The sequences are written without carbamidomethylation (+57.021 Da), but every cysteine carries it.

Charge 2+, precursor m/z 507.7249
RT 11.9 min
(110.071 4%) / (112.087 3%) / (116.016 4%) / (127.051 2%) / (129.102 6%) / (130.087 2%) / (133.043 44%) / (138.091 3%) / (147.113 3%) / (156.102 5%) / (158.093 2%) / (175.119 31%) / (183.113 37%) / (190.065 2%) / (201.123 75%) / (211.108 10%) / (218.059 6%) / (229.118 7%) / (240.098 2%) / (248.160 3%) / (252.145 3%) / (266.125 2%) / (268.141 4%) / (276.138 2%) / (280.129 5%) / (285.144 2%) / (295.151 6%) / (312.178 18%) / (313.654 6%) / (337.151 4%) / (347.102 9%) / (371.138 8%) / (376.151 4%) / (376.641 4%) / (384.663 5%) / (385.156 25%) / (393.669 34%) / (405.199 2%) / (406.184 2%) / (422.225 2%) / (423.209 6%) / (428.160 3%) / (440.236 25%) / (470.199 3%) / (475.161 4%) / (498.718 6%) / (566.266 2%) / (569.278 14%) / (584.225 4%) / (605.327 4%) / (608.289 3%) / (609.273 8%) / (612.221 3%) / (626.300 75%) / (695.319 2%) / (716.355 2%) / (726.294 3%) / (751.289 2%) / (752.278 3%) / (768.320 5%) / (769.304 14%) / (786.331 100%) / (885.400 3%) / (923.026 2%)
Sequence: EVCGEQHR
Assignment confidence: high, 99%
Chemical formula: C39H63N15O15S; Theoretical neutral mass: 1013.4349 Da; Explained intensity: 82%; Backbone bonds with an ion: 7 of 7; Source protein: Formin-like protein 1 (FMNL1, O95466); Organism: Homo sapiens; Order not shown by the fragments: none
Ion assignments:
175.119  y1+
312.178  y2+
440.236  y3+
569.278  y4+
285.144  y4++
626.300  y5+
313.654  y5++
786.331  y6+
393.669  y6++
885.400  y7+
229.118  b2+
158.093  y1-NH3+
295.151  y2-NH3+
422.225  y3-H2O+
423.209  y3-NH3+
276.138  y4-H2O++
608.289  y5-H2O+
609.273  y5-NH3+
768.320  y6-H2O+
769.304  y6-NH3+
384.663  y6-H2O++
385.156  y6-NH3++
211.108  b2-H2O+
371.138  b3-H2O+
428.160  b4-H2O+
201.123  a2+
498.718  precursor-H2O++
190.065  CG-CO internal
218.059  CG internal
266.125  QH internal
347.102  CGE internal
475.161  CGEQ internal
110.071  Imm-H
112.087  Imm-R-NH3
133.043  Imm-C(cam)

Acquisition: Sample source (organism): Homo sapiens. Experimental condition: clinical group: histologically normal; time: adult; material: CD8+ T cells; extract: SDS-PAGE gel protein fractionation; method: gel fractionation, LTQ Orbitrap Elite; fraction: 06. Cleavage enzyme: trypsin. Fragmentation technique: HCD.